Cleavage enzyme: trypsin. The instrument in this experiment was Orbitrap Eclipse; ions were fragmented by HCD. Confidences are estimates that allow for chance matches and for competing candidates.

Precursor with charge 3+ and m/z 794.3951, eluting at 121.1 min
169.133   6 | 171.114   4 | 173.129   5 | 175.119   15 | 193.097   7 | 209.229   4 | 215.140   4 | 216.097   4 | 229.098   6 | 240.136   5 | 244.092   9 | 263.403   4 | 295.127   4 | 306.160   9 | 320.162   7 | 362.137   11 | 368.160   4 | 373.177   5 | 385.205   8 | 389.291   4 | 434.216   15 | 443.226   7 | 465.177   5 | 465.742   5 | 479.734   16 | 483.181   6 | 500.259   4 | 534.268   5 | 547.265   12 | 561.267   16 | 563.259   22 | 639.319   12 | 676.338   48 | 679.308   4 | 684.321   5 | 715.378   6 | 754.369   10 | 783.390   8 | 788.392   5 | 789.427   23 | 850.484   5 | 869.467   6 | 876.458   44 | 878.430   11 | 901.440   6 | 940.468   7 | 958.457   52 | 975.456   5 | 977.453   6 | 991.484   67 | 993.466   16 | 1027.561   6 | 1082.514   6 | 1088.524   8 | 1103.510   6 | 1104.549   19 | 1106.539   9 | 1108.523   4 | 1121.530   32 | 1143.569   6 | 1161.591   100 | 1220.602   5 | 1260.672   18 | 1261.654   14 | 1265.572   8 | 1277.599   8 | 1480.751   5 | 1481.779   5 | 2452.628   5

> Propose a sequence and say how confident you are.
NEKAPVDFGYVGIDSILEQMR (0.99)

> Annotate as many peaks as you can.
175.12	y(1)
306.16	y(2)
434.22	y(3)
563.26	y(4)
676.34	y(5)
789.43	y(6)
876.46	y(7)
991.48	y(8)
1161.59	y(10)
1260.67	y(11)
1480.75	y(13)
244.09	b(2)
443.23	b(4)
754.37	b(7)
901.44	b(8)
958.46	b(9)
479.73	b(9)^2
1121.53	b(10)
561.27	b(10)^2
1220.60	b(11)
1277.60	b(12)
639.32	b(12)^2
1143.57	y(10)-H2O
940.47	b(9)-H2O
1103.51	b(10)-H2O
216.10	a(2)
788.39	precursor-H2O^3
171.11	internal GI
320.16	internal GYV
368.16	internal FGY
385.21	internal VGID
679.31	internal PVDFGY

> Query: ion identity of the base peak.
Peak at m/z 1161.591, assigned y(10): the last 10 residues (GIDSILEQMR), charge 1+.